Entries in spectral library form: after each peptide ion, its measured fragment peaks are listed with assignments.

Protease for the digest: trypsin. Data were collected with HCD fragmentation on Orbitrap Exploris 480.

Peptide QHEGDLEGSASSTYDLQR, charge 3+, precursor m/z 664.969
110.071	12	immonium H
120.081	9	?
129.102	8	?
131.081	9	internal SA-28
136.075	21	immonium Y
159.076	14	internal SA
169.060	7	internal EG-18
175.119	27	y1
187.071	6	internal EG
198.087	9	b3^2
218.150	9	?
237.123	7	?
238.082	7	?
248.114	9	b2-18
249.098	20	b2-17
258.108	7	?
266.124	10	b2
286.151	7	y2-17
303.177	14	y2
326.655	9	?
330.181	9	?
348.192	6	?
349.195	6	?
389.197	6	y6-18^2
391.177	8	?
395.167	6	b3
396.169	7	b7-18^2
405.174	15	b7^2
416.261	45	y3
420.268	6	?
433.685	11	b8^2
459.190	11	?
468.196	28	b9-18^2
477.199	9	b9^2
503.715	7	b10-18^2
531.288	47	y4
549.204	16	b5-18
550.188	34	b5-17
567.215	15	b5
635.276	7	?
662.288	12	b6-18
663.274	20	b6-17
680.299	39	b6
694.351	79	y5
791.329	15	b7-18
792.317	21	b7-17
795.398	68	y6
809.341	18	b7
846.409	20	?
848.347	10	b8-18
849.340	14	b8-17
866.361	18	b8
882.430	79	y7
917.373	13	?
918.362	17	?
933.441	24	?
935.381	26	b9-18
951.451	7	y8-18
953.391	12	b9
969.462	100	y8
1006.415	7	b10-18
1024.429	8	b10
1040.498	18	y9
1184.554	10	y11
Conf.: almost certain, 99%